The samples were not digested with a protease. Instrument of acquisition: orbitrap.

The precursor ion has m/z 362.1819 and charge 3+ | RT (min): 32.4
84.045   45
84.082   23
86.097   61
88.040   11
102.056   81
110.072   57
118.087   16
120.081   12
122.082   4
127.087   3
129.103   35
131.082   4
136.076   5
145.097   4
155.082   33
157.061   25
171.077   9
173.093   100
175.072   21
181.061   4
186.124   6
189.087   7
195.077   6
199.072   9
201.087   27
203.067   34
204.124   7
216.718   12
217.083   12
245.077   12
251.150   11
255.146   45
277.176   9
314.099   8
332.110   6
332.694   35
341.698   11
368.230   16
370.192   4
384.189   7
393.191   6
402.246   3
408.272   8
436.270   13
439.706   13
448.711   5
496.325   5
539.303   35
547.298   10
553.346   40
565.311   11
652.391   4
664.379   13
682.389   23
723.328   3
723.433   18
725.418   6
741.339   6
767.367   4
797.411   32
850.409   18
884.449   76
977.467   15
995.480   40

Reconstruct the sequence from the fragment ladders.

Precursor m/z 362.1819 at 3+ works out to 1083.524 Da neutral mass.

With water plus a proton (19.018) as the starting point, the y ladder from the C-terminus reads:
y1 118.087: +99.069 = V
y2 255.146: +137.059 = H
y3 368.230: +113.084 = L/I
y4 496.325: +128.095 = K
y5 553.346: +57.021 = G
y6 682.389: +129.043 = E
y7 797.411: +115.022 = D
y8 884.449: +87.038 = S
Going from the last y ion to the whole peptide (MH+): 200.08 = a gap consistent with A + E

So far the sequence reads [gap 200.08]SDEGKLHV, with masses in place of the unread parts. Leu and Ile weigh the same, so both are written L.

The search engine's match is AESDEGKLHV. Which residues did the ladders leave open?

AE weighs 200.080, for the gap of 200.08.
The whole peptide comes to 1083.520 Da, against 1083.524 measured.

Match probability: 99%
Annotated peaks: 118.087 is y(1), 255.146 is y(2), 368.230 is y(3), 496.325 is y(4), 553.346 is y(5), 277.176 is y(5)^2+, 682.389 is y(6), 341.698 is y(6)^2+, 797.411 is y(7), 884.449 is y(8), 201.087 is b(2), 664.379 is y(6)-18, 332.694 is y(6)-18^2+, 995.480 is y(9)-18, 173.093 is a(2), 175.072 is int SD-28, 186.124 is int GK, 189.087 is int ES-28, 199.072 is int ES-18, 203.067 is int SD, 217.083 is int ES, 245.077 is int DE, 251.150 is int LH, 314.099 is int ESD-18, 332.110 is int ESD, 436.270 is int GKLH, 84.045 is immonium E-18, 84.082 is immonium K-17, 86.097 is immonium L/I, 88.040 is immonium D, 102.056 is immonium E, 110.072 is immonium H